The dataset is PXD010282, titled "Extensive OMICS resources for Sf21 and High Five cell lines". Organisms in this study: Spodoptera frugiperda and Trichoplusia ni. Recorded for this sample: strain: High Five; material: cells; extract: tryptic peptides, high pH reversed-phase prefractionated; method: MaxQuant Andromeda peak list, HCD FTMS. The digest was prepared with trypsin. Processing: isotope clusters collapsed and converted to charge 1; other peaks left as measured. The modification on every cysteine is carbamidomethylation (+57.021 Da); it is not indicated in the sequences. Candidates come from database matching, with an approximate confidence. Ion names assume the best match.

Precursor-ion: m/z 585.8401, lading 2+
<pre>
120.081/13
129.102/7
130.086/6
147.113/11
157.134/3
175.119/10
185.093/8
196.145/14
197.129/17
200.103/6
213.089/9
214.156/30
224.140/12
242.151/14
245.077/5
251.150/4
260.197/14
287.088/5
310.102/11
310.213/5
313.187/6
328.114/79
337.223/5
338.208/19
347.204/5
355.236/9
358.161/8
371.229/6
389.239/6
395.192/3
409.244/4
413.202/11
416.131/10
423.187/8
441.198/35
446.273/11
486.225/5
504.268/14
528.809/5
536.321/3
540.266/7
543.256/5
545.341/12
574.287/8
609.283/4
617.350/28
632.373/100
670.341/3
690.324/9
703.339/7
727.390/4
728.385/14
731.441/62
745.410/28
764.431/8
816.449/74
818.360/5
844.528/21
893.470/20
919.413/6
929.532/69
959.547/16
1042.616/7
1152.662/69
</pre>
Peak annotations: y(7) (816.45), y(8) (929.53), a(2) (214.16), y(6) (745.41), y(5) (617.35), b(8)-H2O (893.47), b(3)-NH3 (338.21), y(4) (504.27), y(6)-NH3 (728.39), y(2) (260.20), b(2) (242.15), b(2)-H2O (224.14), y(1) (147.11), b(3) (355.24), IDE internal (358.16), b(7)-H2O (764.43), y(1)-H2O (129.10), y(9) (1042.62), y(1)-NH3 (130.09), LAQ internal (313.19), y(3) (389.24), y(3)-H2O (371.23), b(3)-H2O (337.22), b(4)-NH3 (409.24), b(5)-H2O (536.32)
Assignment: QLLAQIDELK
Assignment confidence: high
Molecular formula: C52H91N13O17; Backbone bonds with an ion: 9 of 9; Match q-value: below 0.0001; Protein match: Centromere-associated protein E-like isoform X1 (LOC113507252, A0A7E5X0I2); Residues: 942-951; Taxon: Trichoplusia ni; Precursor neutral mass: 1169.666 Da; Order not fixed by the main ion series: none